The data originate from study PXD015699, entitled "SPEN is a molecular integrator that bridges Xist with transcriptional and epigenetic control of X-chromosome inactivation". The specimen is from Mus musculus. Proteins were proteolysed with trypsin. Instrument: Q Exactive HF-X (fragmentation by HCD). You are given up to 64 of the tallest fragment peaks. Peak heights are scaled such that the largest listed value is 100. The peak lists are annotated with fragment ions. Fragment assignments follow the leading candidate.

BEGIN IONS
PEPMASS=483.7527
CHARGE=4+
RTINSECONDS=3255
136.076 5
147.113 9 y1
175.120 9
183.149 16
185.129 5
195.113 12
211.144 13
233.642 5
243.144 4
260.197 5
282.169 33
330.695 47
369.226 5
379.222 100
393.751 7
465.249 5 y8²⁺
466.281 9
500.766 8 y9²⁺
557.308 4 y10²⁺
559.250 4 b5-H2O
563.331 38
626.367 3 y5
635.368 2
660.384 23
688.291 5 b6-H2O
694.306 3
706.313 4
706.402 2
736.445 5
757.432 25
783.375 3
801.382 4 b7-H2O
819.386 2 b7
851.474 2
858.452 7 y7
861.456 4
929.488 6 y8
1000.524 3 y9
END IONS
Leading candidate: EFKGDEILAATMRPPEK, probable
Monoisotopic mass: 1930.9822 Da | Protein match: RING-type E3 ubiquitin-protein ligase PPIL2 (Ppil2, Q9D787) | Location: 214-230 | Precursor neutral mass: 1930.982 Da | Stretches of unproven order: E1-I7, T11-M12, R13-E16